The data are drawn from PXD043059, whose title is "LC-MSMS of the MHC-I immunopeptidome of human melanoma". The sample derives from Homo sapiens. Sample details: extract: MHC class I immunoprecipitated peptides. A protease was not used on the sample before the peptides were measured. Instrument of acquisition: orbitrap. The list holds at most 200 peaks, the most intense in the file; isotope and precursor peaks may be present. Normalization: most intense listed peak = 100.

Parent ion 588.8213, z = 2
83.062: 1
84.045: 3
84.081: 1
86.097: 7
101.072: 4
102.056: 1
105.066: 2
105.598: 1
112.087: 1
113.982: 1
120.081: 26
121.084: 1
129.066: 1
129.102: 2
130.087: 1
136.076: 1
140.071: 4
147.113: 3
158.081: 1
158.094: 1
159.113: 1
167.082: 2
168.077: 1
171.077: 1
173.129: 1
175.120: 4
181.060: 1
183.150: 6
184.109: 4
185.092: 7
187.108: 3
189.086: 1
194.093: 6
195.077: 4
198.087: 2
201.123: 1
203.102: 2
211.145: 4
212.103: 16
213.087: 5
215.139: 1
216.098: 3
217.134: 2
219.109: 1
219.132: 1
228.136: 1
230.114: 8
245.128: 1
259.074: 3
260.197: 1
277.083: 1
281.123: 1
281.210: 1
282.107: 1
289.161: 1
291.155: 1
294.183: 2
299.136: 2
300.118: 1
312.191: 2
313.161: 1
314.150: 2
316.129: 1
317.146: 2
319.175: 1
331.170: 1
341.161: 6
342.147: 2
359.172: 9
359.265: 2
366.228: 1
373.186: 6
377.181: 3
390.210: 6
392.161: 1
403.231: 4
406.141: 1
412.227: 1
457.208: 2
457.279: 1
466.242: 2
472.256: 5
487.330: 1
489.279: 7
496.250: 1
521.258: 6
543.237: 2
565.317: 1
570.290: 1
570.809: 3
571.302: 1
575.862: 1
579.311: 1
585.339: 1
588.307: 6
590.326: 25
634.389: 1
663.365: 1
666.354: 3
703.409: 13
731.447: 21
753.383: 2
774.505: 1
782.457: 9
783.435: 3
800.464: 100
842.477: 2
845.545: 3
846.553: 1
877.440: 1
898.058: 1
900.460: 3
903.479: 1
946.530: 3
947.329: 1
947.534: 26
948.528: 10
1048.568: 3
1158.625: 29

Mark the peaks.
175.120	y1 +R
289.161	y2 +N
390.210	y3 +T
489.279	y4 +V
703.409	y6 +LT
800.464	y7 +P
947.534	y8 +F
1048.568	y9 +T
230.114	b2 +QT
377.181	b3 +F
158.094	y1-NH3
373.186	y3-NH3
472.256	y4-NH3
782.457	y7-H2O
783.435	y7-NH3
212.103	b2-H2O
213.087	b2-NH3
359.172	b3-H2O
457.208	b4-NH3
570.290	b5-NH3
101.072	a1
173.129	internal TV-CO
183.150	internal PL-CO
198.087	internal TN-H2O
201.123	internal TV
211.145	internal PL
215.139	internal LT
216.098	internal TN
217.134	internal FP-CO
245.128	internal FP
294.183	internal PLT-H2O
312.191	internal PLT
84.045	imm(Q-NH3)
86.097	imm(L/I)
112.087	imm(R-NH3)
120.081	imm(F)
121.084	imm(F)+i

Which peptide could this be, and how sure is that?
* QTFPLTVTNR (prob. 0.99)
Another precursor seems to contribute: EM[Oxidation]FSTVFSGR (2+, m/z 588.77): y3 319.175, y4 466.242, y6 666.354, y8 900.460